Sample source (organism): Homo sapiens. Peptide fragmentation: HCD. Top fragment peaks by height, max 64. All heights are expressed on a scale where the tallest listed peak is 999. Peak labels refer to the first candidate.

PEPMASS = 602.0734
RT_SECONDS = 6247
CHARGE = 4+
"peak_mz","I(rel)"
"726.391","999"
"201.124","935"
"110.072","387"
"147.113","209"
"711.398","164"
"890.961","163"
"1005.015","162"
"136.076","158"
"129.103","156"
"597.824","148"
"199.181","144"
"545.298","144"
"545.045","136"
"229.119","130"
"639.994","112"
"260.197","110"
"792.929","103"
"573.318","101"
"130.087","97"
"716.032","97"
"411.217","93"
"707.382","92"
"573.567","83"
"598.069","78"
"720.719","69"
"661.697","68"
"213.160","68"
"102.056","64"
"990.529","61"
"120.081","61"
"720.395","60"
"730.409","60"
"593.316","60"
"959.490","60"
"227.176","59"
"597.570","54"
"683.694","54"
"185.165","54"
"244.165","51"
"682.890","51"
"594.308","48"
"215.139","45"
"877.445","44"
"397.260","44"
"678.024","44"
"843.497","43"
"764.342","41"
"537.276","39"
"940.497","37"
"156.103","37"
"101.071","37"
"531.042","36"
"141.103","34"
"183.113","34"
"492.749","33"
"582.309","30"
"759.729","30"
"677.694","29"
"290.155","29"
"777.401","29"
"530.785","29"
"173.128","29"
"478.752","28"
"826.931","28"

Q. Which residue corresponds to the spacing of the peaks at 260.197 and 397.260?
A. Difference 137.063, in line with histidine (H) (residue mass 137.059).

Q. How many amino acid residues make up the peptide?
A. The peptide has 21 residues.

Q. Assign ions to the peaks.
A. 147.113 -> y1+; 260.197 -> y2+; 397.260 -> y3+; 682.890 -> y12++; 711.398 -> y13++; 792.929 -> y14++; 661.697 -> y17+++; 707.382 -> y18+++; 726.391 -> y19+++; 545.045 -> y19++++; 573.318 -> y20++++; 229.119 -> b2+; 290.155 -> b5++; 411.217 -> b7++; 492.749 -> b8++; 777.401 -> b14++; 826.931 -> b15++; 890.961 -> b16++; 594.308 -> b16+++; 940.497 -> b17++; 1005.015 -> b18++; 716.032 -> b19+++; 129.103 -> y1-H2O+; 130.087 -> y1-NH3+; 201.124 -> a2+; 597.570 -> precursor-H2O++++; 101.071 -> imm Q; 102.056 -> imm E; 110.072 -> imm H; 136.076 -> imm Y; 545.298 -> y19++++ 13C; 573.567 -> y20++++ 13C; 597.824 -> precursor-H2O++++ 13C; 598.069 -> precursor-H2O++++ 13C2

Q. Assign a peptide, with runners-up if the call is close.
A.
1) DIGHRLEYGGLGREVQVEHIK (prob. 0.99)